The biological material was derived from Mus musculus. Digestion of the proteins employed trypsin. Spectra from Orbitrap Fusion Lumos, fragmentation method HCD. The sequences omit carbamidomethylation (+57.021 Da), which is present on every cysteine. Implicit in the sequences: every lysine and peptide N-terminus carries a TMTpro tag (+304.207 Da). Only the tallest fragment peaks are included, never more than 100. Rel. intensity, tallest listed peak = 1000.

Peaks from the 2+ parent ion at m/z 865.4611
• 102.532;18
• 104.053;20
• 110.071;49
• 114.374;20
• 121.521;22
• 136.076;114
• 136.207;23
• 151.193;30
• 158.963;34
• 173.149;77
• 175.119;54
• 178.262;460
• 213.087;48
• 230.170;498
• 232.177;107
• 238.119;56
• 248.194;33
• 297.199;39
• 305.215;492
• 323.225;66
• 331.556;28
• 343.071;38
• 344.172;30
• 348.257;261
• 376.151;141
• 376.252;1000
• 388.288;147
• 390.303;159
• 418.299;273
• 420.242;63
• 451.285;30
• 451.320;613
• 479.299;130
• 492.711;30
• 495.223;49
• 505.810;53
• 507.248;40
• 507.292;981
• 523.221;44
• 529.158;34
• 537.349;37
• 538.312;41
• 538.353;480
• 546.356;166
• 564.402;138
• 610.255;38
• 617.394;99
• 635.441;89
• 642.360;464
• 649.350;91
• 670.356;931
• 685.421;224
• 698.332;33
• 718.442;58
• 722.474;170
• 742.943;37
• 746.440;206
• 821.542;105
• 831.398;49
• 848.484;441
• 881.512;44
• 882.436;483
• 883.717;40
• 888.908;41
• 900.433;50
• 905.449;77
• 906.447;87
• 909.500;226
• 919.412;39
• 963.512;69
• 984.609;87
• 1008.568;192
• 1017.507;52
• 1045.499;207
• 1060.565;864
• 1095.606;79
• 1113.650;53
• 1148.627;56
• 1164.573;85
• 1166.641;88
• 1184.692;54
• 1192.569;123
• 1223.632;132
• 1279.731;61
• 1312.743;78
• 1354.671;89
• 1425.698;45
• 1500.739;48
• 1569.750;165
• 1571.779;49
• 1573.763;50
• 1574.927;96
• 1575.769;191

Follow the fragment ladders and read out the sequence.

Precursor m/z 865.4611 at 2+ works out to 1728.908 Da neutral mass.

y series, reading in from the C-terminus, initial value water plus a proton (19.018):
y1 451.320: +432.302 = K(+304.21)
y2 538.353: +87.033 = S
y3 685.421: +147.068 = F
y4 848.484: +163.063 = Y
y5 963.512: +115.028 = D
y6 1060.565: +97.053 = P
y7 1223.632: +163.067 = Y
y8 1354.671: +131.039 = M
What remains between the final y ion and the whole peptide (MH+)? 375.24 = A with the terminal +304.21

b series | from N-terminus | start H+ (1.007):
b1 376.252: +375.245 = A with the terminal +304.21
b2 507.292: +131.040 = M
b3 670.356: +163.064 = Y
b5 882.436: +212.080 = maybe D + P; order not shown
b6 1045.499: +163.063 = Y
b7 1192.569: +147.070 = F
MH+ less water exceeds the last b ion by 519.34, corresponding to maybe K(+304.21) + S; order not shown

The matched peptide reads AMYPDYFSK and has a calculated mass of 1728.904 Da.

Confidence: high, 99%
Fragment annotation: 104.053 (M immonium); 136.076 (Y immonium); 213.087 (internal PD); 305.215 (intact tag); 348.257 (a1); 376.151 (internal YPD); 376.252 (b1); 451.320 (y1); 479.299 (a2); 507.292 (b2); 523.221 (internal PDYF); 538.353 (y2); 610.255 (internal PDYFS); 642.360 (a3); 670.356 (b3); 685.421 (y3); 848.484 (y4); 882.436 (b5); 963.512 (y5); 1017.507 (a6); 1045.499 (b6); 1060.565 (y6); 1164.573 (a7); 1192.569 (b7); 1223.632 (y7); 1354.671 (y8)
Likely co-fragmented peptide: IQAEYVSALK [z=2] - 546.356 (b2); 564.402 (y2); 617.394 (b3); 635.441 (y3); 722.474 (y4); 746.440 (b4); 821.542 (y5); 909.500 (b5); 984.609 (y6); 1008.568 (b6); 1095.606 (b7); 1113.650 (y7); 1166.641 (b8); 1184.692 (y8); 1279.731 (b9); 1312.743 (y9)